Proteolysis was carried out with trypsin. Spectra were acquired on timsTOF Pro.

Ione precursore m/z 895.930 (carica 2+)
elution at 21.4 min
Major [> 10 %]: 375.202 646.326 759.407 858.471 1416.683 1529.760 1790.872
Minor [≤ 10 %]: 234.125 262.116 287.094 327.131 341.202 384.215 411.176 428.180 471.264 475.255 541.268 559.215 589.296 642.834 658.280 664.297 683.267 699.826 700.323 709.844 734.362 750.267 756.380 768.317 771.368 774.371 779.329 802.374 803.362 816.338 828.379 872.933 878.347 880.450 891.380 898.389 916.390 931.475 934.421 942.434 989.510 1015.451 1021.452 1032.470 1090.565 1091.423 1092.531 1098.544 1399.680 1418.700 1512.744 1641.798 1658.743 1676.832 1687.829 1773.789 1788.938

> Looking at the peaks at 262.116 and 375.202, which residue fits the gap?
The peaks are 113.086 apart, matching leucine or isoleucine (L/I) with residue mass 113.084.

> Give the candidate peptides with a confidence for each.
NFLPDNTMVLGNTQAR 90%

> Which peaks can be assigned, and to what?
y(4) (475.255), y(5) (589.296), y(6) (646.326), y(7) (759.407), y(8) (858.471), y(9) (989.510), y(10) (1090.565), y(13) (1416.683), y(14) (1529.760), y(15) (1676.832), b(2) (262.116), b(3) (375.202), b(7) (802.374), b(9) (1032.470), y(13)-H2O++ (699.826), y(13)-NH3++ (700.323), y(14)-NH3 (1512.744), y(14)-H2O++ (756.380), b(8)-NH3 (916.390), b(9)-NH3 (1015.451), b(13)-H2O (1399.680), a(2) (234.125), a(7) (774.371), p (1790.872), int. PDNTM (559.215), int. PDNTMV (658.280)

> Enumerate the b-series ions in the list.
b2, b3, b7 and b9.

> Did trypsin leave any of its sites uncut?
No missed cleavages.

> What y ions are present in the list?
y4, y5, y6, y7, y8, y9, y10, y13, y14 and y15.